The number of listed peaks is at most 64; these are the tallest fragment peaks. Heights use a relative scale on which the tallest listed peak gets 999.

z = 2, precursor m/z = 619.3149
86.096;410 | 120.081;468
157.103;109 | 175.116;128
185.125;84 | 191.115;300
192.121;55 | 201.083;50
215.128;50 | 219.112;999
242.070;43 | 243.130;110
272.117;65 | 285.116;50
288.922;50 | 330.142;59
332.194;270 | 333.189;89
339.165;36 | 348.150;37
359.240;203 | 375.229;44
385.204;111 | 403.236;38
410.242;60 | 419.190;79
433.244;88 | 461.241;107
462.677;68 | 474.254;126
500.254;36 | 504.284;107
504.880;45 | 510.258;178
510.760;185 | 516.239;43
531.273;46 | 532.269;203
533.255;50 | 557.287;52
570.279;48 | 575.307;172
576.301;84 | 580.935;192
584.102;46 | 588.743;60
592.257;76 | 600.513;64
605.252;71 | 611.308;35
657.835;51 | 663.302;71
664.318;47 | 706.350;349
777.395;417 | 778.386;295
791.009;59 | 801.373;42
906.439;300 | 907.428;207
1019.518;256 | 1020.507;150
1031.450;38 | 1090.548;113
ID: FALEAMTDALR - 99%
PTMs: none | Chemical formula: C54H88N14O17S | Bond coverage: 8 of 10 | Protein: SDR family oxidoreductase (yusZ4, I3R2E7) | Position in protein: 151-161 | Species: Haloferax mediterranei | Measured neutral mass: 1236.615 Da | Stretches of unproven order: T7-D8, A9-L10
Assignments:
86.096;410 "imm. L/I" | 120.081;468 "imm. F"
157.103;109 "?" | 175.116;128 "y1+"
185.125;84 "internal AL" | 191.115;300 "a2+"
192.121;55 "a2+ M+1" | 201.083;50 "?"
215.128;50 "?" | 219.112;999 "b2+"
242.070;43 "?" | 243.130;110 "internal LE"
272.117;65 "?" | 285.116;50 "?"
288.922;50 "?" | 330.142;59 "?"
332.194;270 "b3+" | 333.189;89 "?"
339.165;36 "?" | 348.150;37 "?"
359.240;203 "y3+" | 375.229;44 "?"
385.204;111 "internal ALEA" | 403.236;38 "?"
410.242;60 "?" | 419.190;79 "?"
433.244;88 "a4+" | 461.241;107 "b4+"
462.677;68 "?" | 474.254;126 "?"
500.254;36 "?" | 504.284;107 "?"
504.880;45 "?" | 510.258;178 "y9++"
510.760;185 "y9++ M+1" | 516.239;43 "?"
531.273;46 "?" | 532.269;203 "b5+"
533.255;50 "?" | 557.287;52 "?"
570.279;48 "?" | 575.307;172 "y5+"
576.301;84 "?" | 580.935;192 "?"
584.102;46 "?" | 588.743;60 "?"
592.257;76 "?" | 600.513;64 "?"
605.252;71 "?" | 611.308;35 "?"
657.835;51 "?" | 663.302;71 "b6+"
664.318;47 "?" | 706.350;349 "y6+"
777.395;417 "y7+" | 778.386;295 "?"
791.009;59 "?" | 801.373;42 "?"
906.439;300 "y8+" | 907.428;207 "?"
1019.518;256 "y9+" | 1020.507;150 "?"
1031.450;38 "?" | 1090.548;113 "y10+"

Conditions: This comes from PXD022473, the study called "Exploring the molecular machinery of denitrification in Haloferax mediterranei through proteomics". Origin (species): Haloferax mediterranei ATCC 33500. The sample was digested using trypsin. Fragmentation: CID.